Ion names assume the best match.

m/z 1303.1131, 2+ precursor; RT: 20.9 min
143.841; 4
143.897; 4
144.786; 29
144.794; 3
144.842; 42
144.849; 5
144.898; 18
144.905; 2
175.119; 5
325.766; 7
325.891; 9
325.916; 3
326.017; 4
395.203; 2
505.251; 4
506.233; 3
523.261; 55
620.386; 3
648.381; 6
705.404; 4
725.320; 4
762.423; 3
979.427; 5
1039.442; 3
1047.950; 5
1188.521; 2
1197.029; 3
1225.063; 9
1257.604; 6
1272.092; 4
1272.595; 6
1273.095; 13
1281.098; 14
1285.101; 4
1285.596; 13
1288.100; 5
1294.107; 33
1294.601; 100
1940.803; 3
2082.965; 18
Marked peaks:
m/z 175.119: y1
m/z 395.203: y3
m/z 523.261: y4
m/z 725.320: y6
m/z 979.427: y19^2
m/z 1047.950: y20^2
m/z 1197.029: y23^2
m/z 648.381: b6
m/z 705.404: b7
m/z 762.423: b8
m/z 2082.965: b21
m/z 505.251: y4-H2O
m/z 506.233: y4-NH3
m/z 1940.803: y19-NH3
m/z 1039.442: y20-NH3^2
m/z 1188.521: y23-NH3^2
m/z 620.386: a6
m/z 1294.107: precursor-H2O^2
m/z 1294.601: precursor-NH3^2
Proposed sequence: VLGQLHGGPSSC[Carbamidomethyl]SATGTNRSDQYGR, fairly high, 90%
Modifications: carbamidomethylation on C12; Chemical formula: C105H169N37O39S; Calculated monoisotopic mass: 2604.2099 Da; Error: +0.7 ppm; Share of listed intensity explained: 56%; Cleavages seen: 9 of 24; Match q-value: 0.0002; Protein: Protease 1 (P15636); Location: 410-434; Protein's organism: Achromobacter lyticus; Precursor neutral mass: 2604.212 Da

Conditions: In terms of species, the sample is from Homo sapiens. Sample conditions: material: right atrium biopsy; clinical group: mitral valve regurgitation; fraction: 11. The proteins underwent trypsin digestion. Instrument: Q Exactive (fragmentation by HCD).